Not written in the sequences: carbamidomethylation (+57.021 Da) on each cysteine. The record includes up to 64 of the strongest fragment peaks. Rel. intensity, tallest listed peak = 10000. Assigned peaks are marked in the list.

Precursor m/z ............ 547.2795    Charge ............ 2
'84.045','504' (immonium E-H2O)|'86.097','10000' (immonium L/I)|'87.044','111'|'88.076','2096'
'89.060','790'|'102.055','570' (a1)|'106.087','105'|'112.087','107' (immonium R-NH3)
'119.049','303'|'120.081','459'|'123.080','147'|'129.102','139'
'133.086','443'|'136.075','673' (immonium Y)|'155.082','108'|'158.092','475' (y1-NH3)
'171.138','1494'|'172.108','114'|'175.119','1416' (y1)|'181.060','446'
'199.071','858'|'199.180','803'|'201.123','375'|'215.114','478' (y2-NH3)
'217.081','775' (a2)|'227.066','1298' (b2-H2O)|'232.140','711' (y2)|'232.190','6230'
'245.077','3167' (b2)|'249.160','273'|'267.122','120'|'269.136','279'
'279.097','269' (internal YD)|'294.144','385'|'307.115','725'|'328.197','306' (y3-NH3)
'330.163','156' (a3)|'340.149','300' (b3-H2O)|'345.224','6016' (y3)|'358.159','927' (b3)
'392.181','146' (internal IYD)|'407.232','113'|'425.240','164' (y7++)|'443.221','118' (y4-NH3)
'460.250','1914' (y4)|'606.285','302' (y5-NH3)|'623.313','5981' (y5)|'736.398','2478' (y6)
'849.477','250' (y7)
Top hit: EDLIYDLGR (prob. 0.99)
Chemical formula: C48H76N12O17
Calculated monoisotopic mass: 1092.5451 Da
Precursor error: -0.6 ppm
Explained intensity: 70%
Bond coverage: 7 of 8
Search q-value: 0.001
Order not shown by the fragments: E1-D2

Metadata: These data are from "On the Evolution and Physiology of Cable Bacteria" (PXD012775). The sample comes from Candidatus Electronema. Conditions of this sample: material: freshwater sediment enrichment lysate. The protease here was trypsin. Mass spectrometer used: Q Exactive. Multiply charged fragments may be listed at their singly charged m/z, since the data were charge-deconvoluted.